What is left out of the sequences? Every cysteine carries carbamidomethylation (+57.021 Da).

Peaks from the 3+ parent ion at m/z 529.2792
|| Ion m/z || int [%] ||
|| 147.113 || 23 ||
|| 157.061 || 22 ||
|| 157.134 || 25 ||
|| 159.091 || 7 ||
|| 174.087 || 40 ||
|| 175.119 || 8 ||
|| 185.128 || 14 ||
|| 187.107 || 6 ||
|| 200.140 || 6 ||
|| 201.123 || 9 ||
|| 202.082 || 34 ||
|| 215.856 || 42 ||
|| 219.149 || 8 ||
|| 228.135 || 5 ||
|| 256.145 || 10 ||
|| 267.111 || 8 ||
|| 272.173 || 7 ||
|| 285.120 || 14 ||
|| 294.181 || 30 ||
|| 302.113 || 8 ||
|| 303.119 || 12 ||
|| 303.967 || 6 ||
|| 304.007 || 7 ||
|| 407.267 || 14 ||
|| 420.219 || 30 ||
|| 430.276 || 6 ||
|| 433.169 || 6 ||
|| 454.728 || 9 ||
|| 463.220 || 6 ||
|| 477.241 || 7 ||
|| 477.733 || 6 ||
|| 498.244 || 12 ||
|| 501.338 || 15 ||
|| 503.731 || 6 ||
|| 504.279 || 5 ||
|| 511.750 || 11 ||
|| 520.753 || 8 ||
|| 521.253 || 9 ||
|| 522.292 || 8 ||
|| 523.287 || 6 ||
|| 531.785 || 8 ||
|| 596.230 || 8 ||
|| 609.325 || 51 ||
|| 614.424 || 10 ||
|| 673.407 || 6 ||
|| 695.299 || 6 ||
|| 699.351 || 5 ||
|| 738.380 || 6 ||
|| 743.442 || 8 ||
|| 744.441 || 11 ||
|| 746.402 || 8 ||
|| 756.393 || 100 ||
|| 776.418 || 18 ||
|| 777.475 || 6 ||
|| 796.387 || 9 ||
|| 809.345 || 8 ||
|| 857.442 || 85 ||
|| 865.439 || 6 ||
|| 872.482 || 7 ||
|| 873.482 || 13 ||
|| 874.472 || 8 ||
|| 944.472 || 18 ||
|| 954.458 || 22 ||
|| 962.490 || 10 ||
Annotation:
| m/z | ion |
|---|---|
| 147.113 | y1 +K |
| 501.338 | y4 +IQL |
| 614.424 | y5 +L |
| 777.475 | y6 +Y |
| 267.111 | b2 +EH |
| 596.230 | b5 +EAE |
| 695.299 | b6 +V |
| 809.345 | b7 +N |
Proposed peptide: EHEAEVNYLIQLK
Match probability: 90%
Could also be: none in contention
Mods: none
Elemental formula: C71H112N18O23
Monoisotopic mass: 1584.8148 Da
Precursor error: +0.6 ppm
Intensity explained: 9%
Backbone bonds with an ion: 7 of 12
Protein's organism: Bos taurus
Neutral mass: 1584.816 Da
Probable second peptide in the scan: NSTFSDIFK (2+), giving b2 202.082, y2 294.181, y3 407.267, y4 522.292, y5 609.325, y6 756.393, y7 857.442, y8 944.472

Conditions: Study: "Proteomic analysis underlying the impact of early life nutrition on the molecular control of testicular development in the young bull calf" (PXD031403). Organism of origin: Bos taurus. Sample conditions: material: testes parenchyma. Proteolysis was carried out with trypsin. Measured on Q Exactive (HCD).